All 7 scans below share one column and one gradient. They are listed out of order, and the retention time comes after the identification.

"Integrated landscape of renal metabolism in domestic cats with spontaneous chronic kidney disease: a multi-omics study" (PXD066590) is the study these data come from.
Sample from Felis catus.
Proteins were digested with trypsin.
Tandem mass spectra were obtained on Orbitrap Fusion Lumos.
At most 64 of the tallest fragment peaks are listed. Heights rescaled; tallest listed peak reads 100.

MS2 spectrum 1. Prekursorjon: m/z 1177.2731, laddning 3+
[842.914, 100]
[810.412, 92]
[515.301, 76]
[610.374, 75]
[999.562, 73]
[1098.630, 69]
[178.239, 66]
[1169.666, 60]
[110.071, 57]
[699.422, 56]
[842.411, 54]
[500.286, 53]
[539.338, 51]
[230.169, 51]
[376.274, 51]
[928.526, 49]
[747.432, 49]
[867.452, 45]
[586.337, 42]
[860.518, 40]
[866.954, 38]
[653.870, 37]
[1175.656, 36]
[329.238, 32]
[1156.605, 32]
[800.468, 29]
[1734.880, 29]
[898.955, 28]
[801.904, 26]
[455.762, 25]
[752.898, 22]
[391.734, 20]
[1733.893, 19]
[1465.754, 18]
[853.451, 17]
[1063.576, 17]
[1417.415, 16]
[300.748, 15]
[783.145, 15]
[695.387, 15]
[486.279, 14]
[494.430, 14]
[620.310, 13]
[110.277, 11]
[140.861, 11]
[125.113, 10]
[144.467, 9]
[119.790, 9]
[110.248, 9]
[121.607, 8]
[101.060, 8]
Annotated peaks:
ion	m/z
y1	376.274
y2	539.338
y3	610.374
y4	747.432
y5	860.518
y8	1175.656
y14	1733.893
y14++	867.452
b1	329.238
b3	515.301
b4	586.337
b5	699.422
b6	800.468
b7	928.526
b8	999.562
b9	1098.630
b10	1169.666
b11++	653.870
b14++	842.411
b15++	898.955
y13-NH3++	810.412
H immonium	110.071
cleaved tag	230.169
b14++ M+1	842.914
Suggested sequence: [TMT6plex]-VADALTQAVAHM[Oxidation]DDLPTAMSALSDLHAYK[TMT6plex]
Estimated confidence: 0.99
RT (min): 147.7

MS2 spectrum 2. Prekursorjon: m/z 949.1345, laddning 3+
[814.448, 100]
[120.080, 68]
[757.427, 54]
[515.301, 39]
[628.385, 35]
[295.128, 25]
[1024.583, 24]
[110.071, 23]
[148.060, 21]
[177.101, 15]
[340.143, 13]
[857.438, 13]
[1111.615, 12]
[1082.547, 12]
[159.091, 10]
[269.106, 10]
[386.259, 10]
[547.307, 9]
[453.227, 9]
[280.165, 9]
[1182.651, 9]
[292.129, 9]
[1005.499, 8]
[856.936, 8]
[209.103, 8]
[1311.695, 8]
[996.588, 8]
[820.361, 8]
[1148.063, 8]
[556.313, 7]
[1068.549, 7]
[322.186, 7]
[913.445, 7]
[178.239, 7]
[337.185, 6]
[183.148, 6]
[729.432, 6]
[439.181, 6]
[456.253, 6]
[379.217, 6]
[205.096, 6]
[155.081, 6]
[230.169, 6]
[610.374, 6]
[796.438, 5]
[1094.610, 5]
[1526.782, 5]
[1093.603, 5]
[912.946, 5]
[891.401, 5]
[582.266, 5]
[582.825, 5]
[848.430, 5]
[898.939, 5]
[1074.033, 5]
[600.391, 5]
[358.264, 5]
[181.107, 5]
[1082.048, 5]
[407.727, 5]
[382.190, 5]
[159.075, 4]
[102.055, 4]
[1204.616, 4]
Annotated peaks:
ion	m/z
y1	148.060
y2	295.128
y4	439.181
y7	820.361
y8	891.401
b2	386.259
b3	515.301
b4	628.385
b5	757.427
b6	814.448
b8	1024.583
b9	1111.615
b10	1182.651
b11	1311.695
b13	1526.782
b18++	1082.048
b4-H2O	610.374
b6-H2O	796.438
b9-H2O	1093.603
a2	358.264
a4	600.391
a5	729.432
a8	996.588
internal-GP	155.081
internal-SA	159.075
internal-GF-CO	177.101
internal-AH-CO	181.107
internal-GF	205.096
internal-AH	209.103
internal-HM	269.106
internal-SGF	292.129
internal-IAH	322.186
internal-AHM	340.143
internal-HMI	382.190
internal-IAHM	453.227
E immonium	102.055
H immonium	110.071
F immonium	120.080
W immonium	159.091
cleaved tag	230.169
b18++ M+1	1082.547
b9-H2O M+1	1094.610
Suggested sequence: [TMT6plex]-GVEIEGPLSAETNWEIAHMISGFE
Estimated confidence: 0.99
RT (min): 161.5

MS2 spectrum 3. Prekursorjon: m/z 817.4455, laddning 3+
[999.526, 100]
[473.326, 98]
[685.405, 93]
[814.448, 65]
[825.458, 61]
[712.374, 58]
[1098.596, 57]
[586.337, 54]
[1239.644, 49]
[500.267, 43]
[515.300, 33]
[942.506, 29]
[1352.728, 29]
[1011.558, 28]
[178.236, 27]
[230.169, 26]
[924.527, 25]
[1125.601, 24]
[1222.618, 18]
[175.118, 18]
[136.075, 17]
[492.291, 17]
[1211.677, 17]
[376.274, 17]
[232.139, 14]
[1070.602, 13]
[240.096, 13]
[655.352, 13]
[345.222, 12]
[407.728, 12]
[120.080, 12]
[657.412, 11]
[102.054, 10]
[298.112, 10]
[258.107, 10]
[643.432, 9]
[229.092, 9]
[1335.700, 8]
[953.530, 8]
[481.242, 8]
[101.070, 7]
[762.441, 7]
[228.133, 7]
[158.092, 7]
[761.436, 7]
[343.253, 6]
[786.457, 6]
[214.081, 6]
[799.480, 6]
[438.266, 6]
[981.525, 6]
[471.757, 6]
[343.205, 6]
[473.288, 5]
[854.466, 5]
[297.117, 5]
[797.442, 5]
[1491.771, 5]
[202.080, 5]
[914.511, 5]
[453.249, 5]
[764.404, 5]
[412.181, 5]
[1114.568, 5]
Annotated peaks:
ion	m/z
y1	175.118
y2	232.139
y3	345.222
y4	492.291
y5	655.352
y6	712.374
y7	825.458
y8	924.527
y9	1011.558
y10	1125.601
y11	1239.644
y12	1352.728
b1	343.253
b3	515.300
b4	586.337
b5	685.405
b6	814.448
b7	942.506
b8	999.526
b9	1098.596
b10	1211.677
y1-NH3	158.092
y11-NH3	1222.618
y12-NH3	1335.700
b8-H2O	981.525
a5	657.412
a6	786.457
a7	914.511
a9	1070.602
internal-NS	202.080
internal-IN	228.133
internal-NN	229.092
internal-EQ-H2O	240.096
internal-EQ	258.107
internal-LGYF	481.242
Q immonium	101.070
E immonium	102.054
F immonium	120.080
Y immonium	136.075
cleaved tag	230.169
Suggested sequence: [TMT6plex]-LGDAVEQGVINNSVLGYFIGR
Estimated confidence: 0.99
RT (min): 159.6

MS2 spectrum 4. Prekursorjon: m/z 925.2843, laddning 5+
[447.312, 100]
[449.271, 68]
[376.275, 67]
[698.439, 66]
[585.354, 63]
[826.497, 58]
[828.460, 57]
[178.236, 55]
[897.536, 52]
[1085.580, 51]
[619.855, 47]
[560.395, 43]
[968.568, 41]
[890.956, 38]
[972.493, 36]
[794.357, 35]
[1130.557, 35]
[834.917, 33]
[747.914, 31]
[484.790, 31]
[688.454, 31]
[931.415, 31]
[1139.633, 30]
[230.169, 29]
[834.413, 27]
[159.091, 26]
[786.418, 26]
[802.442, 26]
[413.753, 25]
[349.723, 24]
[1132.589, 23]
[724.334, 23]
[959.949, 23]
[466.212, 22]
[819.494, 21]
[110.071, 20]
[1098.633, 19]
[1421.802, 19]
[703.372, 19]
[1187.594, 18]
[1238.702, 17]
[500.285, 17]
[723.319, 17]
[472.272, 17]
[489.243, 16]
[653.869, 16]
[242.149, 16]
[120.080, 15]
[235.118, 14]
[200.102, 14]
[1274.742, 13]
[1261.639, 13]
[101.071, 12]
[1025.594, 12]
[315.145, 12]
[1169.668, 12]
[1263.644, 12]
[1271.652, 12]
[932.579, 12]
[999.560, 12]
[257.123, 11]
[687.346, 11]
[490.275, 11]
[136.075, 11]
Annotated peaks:
ion	m/z
y1	376.275
y2	447.312
y3	560.395
y4	688.454
y5	819.494
y6	932.579
y9	1274.742
y10	1421.802
y12++	828.460
y18++	1130.557
y20+++	834.413
b2	472.272
b3	585.354
b4	698.439
b5	826.497
b6	897.536
b7	968.568
b8	1025.594
b9	1139.633
b10	1238.702
internal-QA	200.102
internal-PH	235.118
internal-LQ	242.149
internal-QQ	257.123
Q immonium	101.071
H immonium	110.071
F immonium	120.080
cleaved tag	230.169
Suggested sequence: [TMT6plex]-QNLLQAAGNVGQASGELLQQIGESDTDPHFQDVLMQLAK[TMT6plex]
Estimated confidence: 0.99
RT (min): 161.9

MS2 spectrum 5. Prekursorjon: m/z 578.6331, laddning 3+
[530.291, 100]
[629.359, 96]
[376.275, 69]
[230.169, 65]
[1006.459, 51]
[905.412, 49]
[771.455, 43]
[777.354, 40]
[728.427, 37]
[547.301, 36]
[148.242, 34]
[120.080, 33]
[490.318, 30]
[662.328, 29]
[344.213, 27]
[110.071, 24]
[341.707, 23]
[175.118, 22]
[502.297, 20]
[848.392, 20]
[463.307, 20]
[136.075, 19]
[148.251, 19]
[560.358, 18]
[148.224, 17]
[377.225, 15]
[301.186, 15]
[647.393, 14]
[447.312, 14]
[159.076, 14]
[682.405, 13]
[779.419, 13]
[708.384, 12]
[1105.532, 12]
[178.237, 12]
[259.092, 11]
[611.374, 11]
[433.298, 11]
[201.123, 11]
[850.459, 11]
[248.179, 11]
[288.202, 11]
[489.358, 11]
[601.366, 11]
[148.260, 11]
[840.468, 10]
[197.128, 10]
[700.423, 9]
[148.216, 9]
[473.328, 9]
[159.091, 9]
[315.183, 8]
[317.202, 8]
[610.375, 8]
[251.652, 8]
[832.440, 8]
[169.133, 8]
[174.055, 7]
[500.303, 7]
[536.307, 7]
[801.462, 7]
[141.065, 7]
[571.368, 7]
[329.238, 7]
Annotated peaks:
ion	m/z
y1	175.118
y2	288.202
y4	547.301
y5	662.328
y6	777.354
y7	848.392
y8	905.412
y9	1006.459
y10	1105.532
b1	344.213
b2	530.291
b3	629.359
b4	728.427
a2	502.297
a3	601.366
internal-TG-H2O	141.065
internal-TG	159.076
internal-VT	201.123
W immonium	159.091
cleaved tag	230.169
Suggested sequence: [TMT6plex]-NWVVTGADDMQIR
Estimated confidence: 0.99
RT (min): 115.8

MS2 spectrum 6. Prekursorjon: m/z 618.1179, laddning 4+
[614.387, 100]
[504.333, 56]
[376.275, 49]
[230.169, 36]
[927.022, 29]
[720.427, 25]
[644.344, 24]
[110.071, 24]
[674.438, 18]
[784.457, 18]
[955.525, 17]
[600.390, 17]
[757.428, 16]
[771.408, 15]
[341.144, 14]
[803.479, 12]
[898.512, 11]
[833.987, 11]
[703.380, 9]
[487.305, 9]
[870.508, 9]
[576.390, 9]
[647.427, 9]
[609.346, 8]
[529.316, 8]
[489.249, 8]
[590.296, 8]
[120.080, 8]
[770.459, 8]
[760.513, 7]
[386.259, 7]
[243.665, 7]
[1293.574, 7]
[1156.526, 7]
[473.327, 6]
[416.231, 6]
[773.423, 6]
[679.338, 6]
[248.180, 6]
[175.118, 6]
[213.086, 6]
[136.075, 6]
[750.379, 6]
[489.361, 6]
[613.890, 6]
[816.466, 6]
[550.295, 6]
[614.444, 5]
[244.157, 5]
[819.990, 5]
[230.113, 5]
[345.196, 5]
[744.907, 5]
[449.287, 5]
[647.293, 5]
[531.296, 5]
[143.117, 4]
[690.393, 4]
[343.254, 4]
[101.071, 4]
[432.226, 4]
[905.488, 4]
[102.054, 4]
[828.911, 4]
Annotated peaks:
ion	m/z
y1	376.275
y2	504.333
y4	674.438
y5	803.479
b1	345.196
b2	416.231
b3	529.316
b4	644.344
b5	757.428
b6	870.508
b7++	614.387
b9++	720.427
b10++	784.457
b11++	833.987
b12++	898.512
b13++	927.022
y2-NH3	487.305
y2-NH3++	244.157
y3-NH3	600.390
internal-PD	213.086
internal-PDQ	341.144
Q immonium	101.071
E immonium	102.054
cleaved tag	230.169
Suggested sequence: [TMT6plex]-DAIDLIK[TMT6plex]PDQVEGIQK[TMT6plex]
Estimated confidence: 0.99
Probably mixed in: [TMT6plex]-SGDTLLLLHHGDFSAEEVFR/4 at m/z 618.82, with y1 175.118, b3 489.249, y4 550.295, b4 590.296, y5 679.338, b5 703.380, y6 750.379, b6 816.466, y10 1156.526, y11 1293.574
RT (min): 122.0

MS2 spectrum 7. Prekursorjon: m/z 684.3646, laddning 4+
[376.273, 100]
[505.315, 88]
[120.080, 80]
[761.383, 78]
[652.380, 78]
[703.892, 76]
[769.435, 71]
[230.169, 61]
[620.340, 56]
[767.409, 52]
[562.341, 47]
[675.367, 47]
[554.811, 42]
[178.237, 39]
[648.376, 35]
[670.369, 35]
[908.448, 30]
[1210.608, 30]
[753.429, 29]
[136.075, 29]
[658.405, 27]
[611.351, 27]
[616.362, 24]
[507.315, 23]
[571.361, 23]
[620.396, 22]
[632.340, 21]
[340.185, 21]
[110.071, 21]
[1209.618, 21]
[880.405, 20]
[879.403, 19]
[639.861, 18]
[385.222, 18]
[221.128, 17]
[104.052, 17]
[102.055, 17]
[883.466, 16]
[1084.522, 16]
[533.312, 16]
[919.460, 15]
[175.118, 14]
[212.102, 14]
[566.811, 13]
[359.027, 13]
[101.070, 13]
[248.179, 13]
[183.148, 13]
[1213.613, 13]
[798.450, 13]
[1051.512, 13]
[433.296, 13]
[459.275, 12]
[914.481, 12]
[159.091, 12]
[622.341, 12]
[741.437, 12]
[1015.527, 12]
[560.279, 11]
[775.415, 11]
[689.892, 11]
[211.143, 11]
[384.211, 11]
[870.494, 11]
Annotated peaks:
ion	m/z
y1	376.273
y2	505.315
y3	652.380
y4	753.429
y7	1084.522
b3	533.312
b4	670.369
b5	769.435
b5++	385.222
b8++	554.811
b9++	611.351
b10++	639.861
b11++	703.892
b14++	883.466
a5	741.437
internal-PL-CO	183.148
internal-PL	211.143
internal-PLE	340.185
Q immonium	101.070
E immonium	102.055
M immonium	104.052
H immonium	110.071
F immonium	120.080
cleaved tag	230.169
Suggested sequence: [TMT6plex]-TTTHVPLELGQIMDSETFEK[TMT6plex]
Estimated confidence: 0.99
RT (min): 134.2